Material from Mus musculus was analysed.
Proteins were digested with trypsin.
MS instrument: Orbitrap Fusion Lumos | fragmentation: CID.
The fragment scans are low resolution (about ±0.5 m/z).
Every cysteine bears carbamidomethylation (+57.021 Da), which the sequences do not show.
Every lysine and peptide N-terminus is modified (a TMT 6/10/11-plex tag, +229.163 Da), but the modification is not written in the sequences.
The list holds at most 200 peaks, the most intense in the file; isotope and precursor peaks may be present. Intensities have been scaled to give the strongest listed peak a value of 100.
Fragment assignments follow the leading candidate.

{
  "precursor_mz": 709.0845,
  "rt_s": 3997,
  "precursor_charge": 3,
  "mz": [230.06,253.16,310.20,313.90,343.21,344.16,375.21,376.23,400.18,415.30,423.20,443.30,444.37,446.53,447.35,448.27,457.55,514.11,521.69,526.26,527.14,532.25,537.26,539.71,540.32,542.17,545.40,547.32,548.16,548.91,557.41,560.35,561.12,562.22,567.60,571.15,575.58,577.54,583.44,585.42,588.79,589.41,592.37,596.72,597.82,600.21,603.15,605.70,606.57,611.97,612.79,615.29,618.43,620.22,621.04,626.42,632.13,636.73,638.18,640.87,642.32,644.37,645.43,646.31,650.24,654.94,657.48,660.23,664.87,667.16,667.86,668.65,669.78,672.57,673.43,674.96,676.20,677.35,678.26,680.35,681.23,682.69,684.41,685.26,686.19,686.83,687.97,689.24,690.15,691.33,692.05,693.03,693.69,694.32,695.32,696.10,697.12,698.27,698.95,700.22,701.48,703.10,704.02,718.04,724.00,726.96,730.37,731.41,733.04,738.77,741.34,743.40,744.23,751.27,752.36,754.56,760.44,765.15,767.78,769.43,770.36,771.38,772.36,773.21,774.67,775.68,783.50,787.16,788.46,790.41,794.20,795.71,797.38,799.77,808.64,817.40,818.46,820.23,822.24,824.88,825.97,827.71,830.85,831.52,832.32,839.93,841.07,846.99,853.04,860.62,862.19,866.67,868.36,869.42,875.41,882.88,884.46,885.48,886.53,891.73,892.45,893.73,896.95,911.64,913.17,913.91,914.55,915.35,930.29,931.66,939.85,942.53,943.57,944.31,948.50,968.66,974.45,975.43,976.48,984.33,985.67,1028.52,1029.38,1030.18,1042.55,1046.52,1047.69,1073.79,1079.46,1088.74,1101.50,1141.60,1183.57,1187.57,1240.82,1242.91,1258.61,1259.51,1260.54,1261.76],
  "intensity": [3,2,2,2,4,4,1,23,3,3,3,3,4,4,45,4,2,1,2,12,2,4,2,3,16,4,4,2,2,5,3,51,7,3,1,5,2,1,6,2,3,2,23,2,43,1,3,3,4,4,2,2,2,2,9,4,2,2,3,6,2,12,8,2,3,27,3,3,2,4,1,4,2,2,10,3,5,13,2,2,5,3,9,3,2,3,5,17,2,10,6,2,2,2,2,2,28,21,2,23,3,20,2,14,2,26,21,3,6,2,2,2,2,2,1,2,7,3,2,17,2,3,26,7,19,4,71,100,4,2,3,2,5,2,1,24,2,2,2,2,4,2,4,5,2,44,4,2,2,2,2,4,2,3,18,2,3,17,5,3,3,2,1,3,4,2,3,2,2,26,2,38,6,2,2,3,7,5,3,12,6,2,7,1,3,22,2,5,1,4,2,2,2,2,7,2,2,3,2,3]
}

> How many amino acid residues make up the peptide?
Peptide length = 16 residues.

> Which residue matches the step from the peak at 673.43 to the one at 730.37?
The residue matching the gap of 56.94 is glycine (G), residue mass 57.02.

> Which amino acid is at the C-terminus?
Lysine, written K.

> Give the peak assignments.
343.21 (b1), 376.23 (y1), 447.35 (y2), 448.27 (y2 13C), 540.32 (b8 2+), 560.35 (y3), 592.37 (y9 2+), 597.82 (b9 2+), 621.04 (y10 2+), 644.37 (b4), 654.94 (b10 2+), 673.43 (y4), 677.35 (y11 2+), 689.24 (b11-H2O 2+), 703.10 (p-H2O 3+), 718.04 (b12-H2O 2+), 726.96 (b12 2+), 730.37 (y5), 731.41 (y5 13C), 772.36 (b5), 773.21 (b5 13C), 783.50 (b13 2+), 817.40 (y6), 818.46 (y6 13C), 839.93 (b14 2+), 875.41 (b15 2+), 885.48 (b6), 886.53 (b6 13C), 931.66 (y7), 942.53 (b7), 943.57 (b7 13C), 1046.52 (y8), 1047.69 (y8 13C)

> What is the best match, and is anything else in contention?
- LTTVQIGHDNSGLLAK (99%)

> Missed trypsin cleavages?
No, none.